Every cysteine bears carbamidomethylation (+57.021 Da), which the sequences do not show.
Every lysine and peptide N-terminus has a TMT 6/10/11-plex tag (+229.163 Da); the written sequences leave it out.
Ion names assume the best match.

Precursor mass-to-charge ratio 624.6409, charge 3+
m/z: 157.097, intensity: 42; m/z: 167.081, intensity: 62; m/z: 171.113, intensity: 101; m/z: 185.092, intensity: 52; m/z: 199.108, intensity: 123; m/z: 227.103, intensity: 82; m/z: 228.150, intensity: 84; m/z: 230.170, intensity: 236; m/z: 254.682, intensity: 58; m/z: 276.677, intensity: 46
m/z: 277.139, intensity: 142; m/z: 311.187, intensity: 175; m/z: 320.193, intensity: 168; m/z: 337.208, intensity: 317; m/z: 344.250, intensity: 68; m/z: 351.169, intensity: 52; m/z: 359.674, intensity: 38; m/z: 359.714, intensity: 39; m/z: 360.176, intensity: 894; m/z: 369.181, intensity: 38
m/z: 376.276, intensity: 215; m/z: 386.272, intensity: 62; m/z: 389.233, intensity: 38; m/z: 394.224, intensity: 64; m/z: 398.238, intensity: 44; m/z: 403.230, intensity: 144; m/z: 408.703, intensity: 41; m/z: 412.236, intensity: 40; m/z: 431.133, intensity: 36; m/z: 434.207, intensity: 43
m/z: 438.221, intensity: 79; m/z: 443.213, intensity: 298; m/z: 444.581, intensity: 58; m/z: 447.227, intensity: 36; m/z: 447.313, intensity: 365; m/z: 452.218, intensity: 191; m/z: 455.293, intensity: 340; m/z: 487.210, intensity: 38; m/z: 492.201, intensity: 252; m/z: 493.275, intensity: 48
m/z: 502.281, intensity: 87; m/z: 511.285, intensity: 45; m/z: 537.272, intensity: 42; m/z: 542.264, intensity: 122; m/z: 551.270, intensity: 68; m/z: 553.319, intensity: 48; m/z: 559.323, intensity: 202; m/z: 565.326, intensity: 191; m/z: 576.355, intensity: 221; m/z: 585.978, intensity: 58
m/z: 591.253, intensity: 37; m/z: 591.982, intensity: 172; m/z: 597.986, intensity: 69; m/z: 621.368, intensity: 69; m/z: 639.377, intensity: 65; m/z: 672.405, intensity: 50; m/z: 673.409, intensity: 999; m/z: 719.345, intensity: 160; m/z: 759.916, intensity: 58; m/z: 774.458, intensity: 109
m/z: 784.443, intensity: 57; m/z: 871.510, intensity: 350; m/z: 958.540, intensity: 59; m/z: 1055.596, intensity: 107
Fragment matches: 376.276 y1, 447.313 y2, 576.355 y3, 673.409 y4, 337.208 y4++, 774.458 y5, 871.510 y6, 958.540 y7, 1055.596 y8, 386.272 b1, 277.139 b2++, 455.293 b2-H3PO4, 228.150 b2-H3PO4++, 276.677 b3-H3PO4++, 719.345 b4-H3PO4, 360.176 b4-H3PO4++, 408.703 b5-H3PO4++, 452.218 b6-H3PO4++, 492.201 b6-H2O++, 551.270 b8-H3PO4++, 591.253 b8-H2O++, 591.982 parent-H3PO4+++, 157.097 int PS-CO, 167.081 int PS-H2O, 171.113 int PT-CO, 185.092 int PS, 199.108 int PT, 227.103 int PE, 230.170 whole tag
First choice: RS(ph)PS(ph)PSPTPEAK
Confidence: firm, 98%
Modified residues: phosphorylation on S2 and phosphorylation on S4
Chemical formula: C69[13C]8H130N18[15N]2O29P2
Theoretical neutral mass: 1870.8997 Da
Precursor mass error: +0.6 ppm
Explained intensity: 68%
Backbone bonds with an ion: 10 of 11
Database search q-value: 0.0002
Neutral mass: 1870.901 Da
Order not shown by the fragments: P3-S4

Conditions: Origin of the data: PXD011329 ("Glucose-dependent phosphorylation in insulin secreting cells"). The sample is from Rattus norvegicus. For digestion, trypsin was used. The mass spectrometer used for acquisition was LTQ Orbitrap Elite.